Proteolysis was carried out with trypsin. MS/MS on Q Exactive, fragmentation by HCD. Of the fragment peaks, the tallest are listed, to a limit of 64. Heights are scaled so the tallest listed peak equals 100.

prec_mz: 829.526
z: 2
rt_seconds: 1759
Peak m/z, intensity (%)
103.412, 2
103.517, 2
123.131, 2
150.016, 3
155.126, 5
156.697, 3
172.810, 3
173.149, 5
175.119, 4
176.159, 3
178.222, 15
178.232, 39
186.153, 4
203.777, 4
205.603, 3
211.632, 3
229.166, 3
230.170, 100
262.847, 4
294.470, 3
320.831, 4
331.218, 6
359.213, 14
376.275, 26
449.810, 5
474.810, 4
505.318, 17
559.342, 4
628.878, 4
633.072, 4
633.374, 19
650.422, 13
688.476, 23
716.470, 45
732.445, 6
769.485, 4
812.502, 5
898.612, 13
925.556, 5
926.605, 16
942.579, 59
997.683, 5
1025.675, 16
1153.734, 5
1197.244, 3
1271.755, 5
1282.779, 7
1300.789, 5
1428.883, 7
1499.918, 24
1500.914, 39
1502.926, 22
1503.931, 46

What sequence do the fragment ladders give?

Neutral mass 1657.037 Da (precursor m/z 829.526, 2+).

In the y series, reading runs from the C-terminus and begins at water plus a proton (19.018):
y1 376.275: +357.257 = K(+229.16)
y2 505.318: +129.043 = E
y3 633.374: +128.056 = Q
y4 732.445: +99.071 = V
y6 942.579: +210.134 = a gap that could be L/I + P
The last y ion falls 715.47 short of MH+, which corresponds to a gap that could be E + K(+229.16), after taking off the terminal +229.16

Start at 1.007 (a proton) and follow the b series from the N-terminus:
b1 359.213: +358.206 = E with the terminal +229.16
b2 716.470: +357.257 = K(+229.16)
b4 926.605: +210.135 = a gap that could be L/I + P
b5 1025.675: +99.070 = V
b6 1153.734: +128.059 = Q
b7 1282.779: +129.045 = E
Step from the last b ion to MH+ less water: 357.26 = K(+229.16)

Partial sequence: [+229.1629]-EK[+229.1629][210.135 Da]VQEK[+229.1629].

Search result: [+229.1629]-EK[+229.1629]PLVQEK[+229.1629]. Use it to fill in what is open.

210.135: PL, 210.137 by calculation
Calculated mass 1657.038 Da; observed 1657.037 Da.

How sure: 99%
Fragment ions:
whole tag 230.170
a1 331.218
b1 359.213
y1 376.275
y2 505.318
y3 633.374
y7^2 650.422
a2 688.476
b2 716.470
y4 732.445
a4 898.612
y6-NH3 925.556
b4 926.605
y6 942.579
a5 997.683
b5 1025.675
b6 1153.734
b7 1282.779